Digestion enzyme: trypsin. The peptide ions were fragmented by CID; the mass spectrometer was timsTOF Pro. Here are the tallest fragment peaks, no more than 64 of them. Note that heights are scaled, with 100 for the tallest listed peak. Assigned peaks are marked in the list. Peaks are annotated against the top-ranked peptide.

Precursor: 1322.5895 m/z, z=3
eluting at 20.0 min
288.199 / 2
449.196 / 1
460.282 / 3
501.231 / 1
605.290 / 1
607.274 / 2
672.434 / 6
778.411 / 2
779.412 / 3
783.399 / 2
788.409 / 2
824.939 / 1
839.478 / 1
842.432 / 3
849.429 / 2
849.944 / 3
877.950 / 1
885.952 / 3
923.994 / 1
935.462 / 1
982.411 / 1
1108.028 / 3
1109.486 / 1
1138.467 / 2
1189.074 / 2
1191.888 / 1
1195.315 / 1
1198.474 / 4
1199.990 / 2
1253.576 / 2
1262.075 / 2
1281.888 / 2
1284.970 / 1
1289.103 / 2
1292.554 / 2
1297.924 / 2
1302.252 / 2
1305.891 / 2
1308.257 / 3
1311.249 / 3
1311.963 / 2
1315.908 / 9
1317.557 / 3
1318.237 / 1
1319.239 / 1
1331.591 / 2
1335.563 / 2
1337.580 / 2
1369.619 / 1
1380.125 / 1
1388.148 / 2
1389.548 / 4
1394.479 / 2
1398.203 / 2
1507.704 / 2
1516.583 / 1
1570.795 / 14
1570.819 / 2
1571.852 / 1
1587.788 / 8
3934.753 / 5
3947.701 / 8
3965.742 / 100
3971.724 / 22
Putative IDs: unknown
Precursor neutral mass: 3964.747 Da